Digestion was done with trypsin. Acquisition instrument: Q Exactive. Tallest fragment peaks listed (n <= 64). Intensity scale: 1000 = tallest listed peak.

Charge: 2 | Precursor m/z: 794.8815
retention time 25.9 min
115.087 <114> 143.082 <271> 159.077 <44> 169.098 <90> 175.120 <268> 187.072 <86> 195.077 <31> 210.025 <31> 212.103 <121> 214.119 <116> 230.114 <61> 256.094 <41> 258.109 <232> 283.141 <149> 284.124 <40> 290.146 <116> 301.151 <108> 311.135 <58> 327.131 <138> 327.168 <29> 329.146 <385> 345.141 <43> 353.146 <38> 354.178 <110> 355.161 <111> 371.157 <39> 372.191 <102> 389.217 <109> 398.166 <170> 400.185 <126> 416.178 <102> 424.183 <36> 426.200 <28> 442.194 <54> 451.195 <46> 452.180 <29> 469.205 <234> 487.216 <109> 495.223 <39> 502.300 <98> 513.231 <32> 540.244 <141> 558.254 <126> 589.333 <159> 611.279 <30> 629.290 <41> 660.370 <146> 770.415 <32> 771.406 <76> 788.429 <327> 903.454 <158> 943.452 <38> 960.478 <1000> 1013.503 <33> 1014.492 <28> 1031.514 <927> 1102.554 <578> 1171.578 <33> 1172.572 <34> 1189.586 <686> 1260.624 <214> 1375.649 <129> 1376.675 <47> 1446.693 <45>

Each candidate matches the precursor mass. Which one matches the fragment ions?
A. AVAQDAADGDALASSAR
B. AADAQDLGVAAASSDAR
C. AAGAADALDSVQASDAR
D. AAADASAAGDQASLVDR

Candidate D. Series b and y, matched ions: 1 for A, 6 for B, 3 for C and 22 for D.

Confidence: 0.99
Peak annotations:
115.087: a2
143.082: b2
159.077: internal-AS
175.120: y1
187.072: internal-AD
212.103: internal-ASA-H2O
214.119: b3
230.114: internal-ASA
258.109: internal-AAD
290.146: y2
301.151: a4
311.135: b4-H2O
329.146: b4
345.141: internal-ADAS
372.191: y3-NH3
389.217: y3
400.185: b5
469.205: b6-H2O
487.216: b6
502.300: y4
540.244: b7-H2O
558.254: b7
589.333: y5
611.279: b8-H2O
629.290: b8
660.370: y6
770.415: y7-H2O
771.406: y7-NH3
788.429: y7
903.454: y8
943.452: y9-NH3
960.478: y9
1013.503: y10-H2O
1014.492: y10-NH3
1031.514: y10
1102.554: y11
1171.578: y12-H2O
1172.572: y12-H2O isotope
1189.586: y12
1260.624: y13
1375.649: y14
1446.693: y15